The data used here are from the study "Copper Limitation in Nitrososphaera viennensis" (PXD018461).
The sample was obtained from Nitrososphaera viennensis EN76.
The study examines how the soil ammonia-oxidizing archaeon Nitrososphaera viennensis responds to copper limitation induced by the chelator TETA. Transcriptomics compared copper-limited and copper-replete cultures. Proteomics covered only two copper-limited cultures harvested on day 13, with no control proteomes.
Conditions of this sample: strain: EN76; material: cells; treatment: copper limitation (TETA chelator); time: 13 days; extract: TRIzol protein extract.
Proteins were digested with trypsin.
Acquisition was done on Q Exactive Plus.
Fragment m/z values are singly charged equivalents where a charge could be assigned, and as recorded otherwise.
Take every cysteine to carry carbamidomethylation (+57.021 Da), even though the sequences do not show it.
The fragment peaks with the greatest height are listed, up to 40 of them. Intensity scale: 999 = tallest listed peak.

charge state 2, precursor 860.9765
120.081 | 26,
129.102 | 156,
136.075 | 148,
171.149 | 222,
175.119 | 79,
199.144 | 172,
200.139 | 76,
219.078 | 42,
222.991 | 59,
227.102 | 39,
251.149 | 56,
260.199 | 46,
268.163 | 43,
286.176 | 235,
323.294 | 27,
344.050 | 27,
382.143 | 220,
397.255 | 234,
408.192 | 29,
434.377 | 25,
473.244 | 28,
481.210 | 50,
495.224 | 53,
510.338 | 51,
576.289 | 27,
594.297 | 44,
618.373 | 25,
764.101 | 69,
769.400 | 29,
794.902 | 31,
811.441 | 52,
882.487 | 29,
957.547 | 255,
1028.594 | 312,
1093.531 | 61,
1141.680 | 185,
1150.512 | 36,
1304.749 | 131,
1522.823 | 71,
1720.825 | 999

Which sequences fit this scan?
VVSMYLAGYNIIHLK, probability 0.99

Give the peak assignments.
260.199 y2+, 397.255 y3+, 510.338 y4+, 957.547 y8+, 1028.594 y9+, 1141.680 y10+, 1304.749 y11+, 1522.823 y13+, 811.441 y14++, 199.144 b2+, 286.176 b3+, 129.102 y1-H2O+, 268.163 b3-H2O+, 171.149 a2+, 219.078 SM internal, 251.149 IH internal, 382.143 SMY internal, 408.192 MYL internal, 481.210 VSMY internal, 495.224 SMYL internal, 136.075 immonium Y

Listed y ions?
y2, y3, y4, y8, y9, y10, y11, y13 and y14.

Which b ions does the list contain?
b2 and b3.